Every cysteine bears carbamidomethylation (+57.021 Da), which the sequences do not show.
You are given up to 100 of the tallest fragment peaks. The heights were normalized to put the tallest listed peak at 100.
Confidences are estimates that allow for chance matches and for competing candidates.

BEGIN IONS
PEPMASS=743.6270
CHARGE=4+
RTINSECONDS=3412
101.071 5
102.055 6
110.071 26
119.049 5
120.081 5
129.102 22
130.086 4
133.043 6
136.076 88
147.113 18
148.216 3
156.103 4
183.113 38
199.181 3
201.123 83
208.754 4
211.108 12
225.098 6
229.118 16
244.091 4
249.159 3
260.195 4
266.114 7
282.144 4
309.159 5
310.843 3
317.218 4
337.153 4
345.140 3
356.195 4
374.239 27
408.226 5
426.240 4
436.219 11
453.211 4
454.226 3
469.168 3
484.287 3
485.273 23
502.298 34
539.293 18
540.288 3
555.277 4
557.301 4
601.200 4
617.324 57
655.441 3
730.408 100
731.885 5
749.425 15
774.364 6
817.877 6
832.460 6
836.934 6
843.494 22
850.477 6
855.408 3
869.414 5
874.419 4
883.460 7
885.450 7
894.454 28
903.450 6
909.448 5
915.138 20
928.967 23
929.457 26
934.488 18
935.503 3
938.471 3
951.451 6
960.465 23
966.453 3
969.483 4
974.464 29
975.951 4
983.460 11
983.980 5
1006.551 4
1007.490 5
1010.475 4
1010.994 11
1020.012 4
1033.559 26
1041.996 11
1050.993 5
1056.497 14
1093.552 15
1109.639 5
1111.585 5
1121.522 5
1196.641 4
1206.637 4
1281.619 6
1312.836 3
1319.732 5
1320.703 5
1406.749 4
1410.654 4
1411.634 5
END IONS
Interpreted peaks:
ion	m/z
y1 +K	147.113
y2 +L	260.195
y3 +G	317.218
y4 +G	374.239
y5 +Q	502.298
y6 +D	617.324
y7 +L	730.408
y8 +I	843.494
y9 +Y	1006.551
y11 +DC	1281.619
y12 +E	1410.654
y13(2+) +H	774.364
y14(2+) +S	817.877
y15(2+) +L	874.419
y24(3+)	915.138
b2 +EV	229.118
b5 +ATR	557.301
b10	1111.585
b16(2+)	903.450
b17(2+) +C	983.460
y1-18	129.102
y1-17	130.086
y5-17	485.273
b2-18	211.108
b3-18	282.144
b5-18	539.293
b7-18	749.425
b8-18	850.477
b8-17(2+)	426.240
b10-18	1093.552
b11-18	1206.637
b12-18	1319.732
b12-17	1320.703
b13-18	1406.749
b15-18(2+)	836.934
b16-18(2+)	894.454
b17-18(2+)	974.464
b18-17(2+)	1056.497
a1	102.055
a2	201.123
int(SH)	225.098
int(QD)	244.091
int(TQD)	345.140
int(QGGL)	356.195
int(SHED)	469.168
int(PLTQD)	555.277
imm(Q)	101.071
imm(H)	110.071
imm(C(cam))	133.043
imm(Y)	136.076
Rank 1: EVATRPLTQDLLSHEDCYILDQGGLK [confident]
PTMs: only the fixed ones
Monoisotopic mass: 2970.4757 Da
Explained intensity: 69%
Bonds covered: 18 of 25
Taxon: Homo sapiens
Precursor neutral mass: 2970.479 Da

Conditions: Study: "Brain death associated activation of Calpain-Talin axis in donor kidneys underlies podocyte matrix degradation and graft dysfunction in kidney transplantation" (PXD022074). Organism of origin: Homo sapiens. Conditions of this sample: run type: fraction series; material: kidney cortex biopsy, pooled; fraction: gel slice 08. Enzymatic digestion was performed using trypsin. What were the spectra measured on? Q Exactive HF.